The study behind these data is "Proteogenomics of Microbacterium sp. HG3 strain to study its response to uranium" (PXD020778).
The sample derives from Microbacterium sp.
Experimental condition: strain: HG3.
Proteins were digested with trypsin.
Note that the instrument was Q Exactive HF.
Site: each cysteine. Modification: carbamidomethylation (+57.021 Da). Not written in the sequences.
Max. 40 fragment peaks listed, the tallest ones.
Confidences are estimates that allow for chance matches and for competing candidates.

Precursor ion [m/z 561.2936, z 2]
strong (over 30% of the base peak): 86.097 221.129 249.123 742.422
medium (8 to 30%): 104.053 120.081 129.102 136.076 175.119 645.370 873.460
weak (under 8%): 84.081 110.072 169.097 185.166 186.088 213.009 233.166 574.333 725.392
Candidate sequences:
1) TFMPALNATR, firm, 99%
Precursor error: +2.4 ppm | Precursor neutral mass: 1120.573 Da | Stretches of unproven order: T1-F2, L6-T9
What each peak is: 86.10 is imm(L/I) | 104.05 is imm(M) | 120.08 is imm(F) | 169.10 is int(PA) | 175.12 is y1 | 186.09 is int(NA) | 221.13 is a2 | 249.12 is b2 | 574.33 is y5 | 645.37 is y6 | 725.39 is y7-NH3 | 742.42 is y7 | 873.46 is y8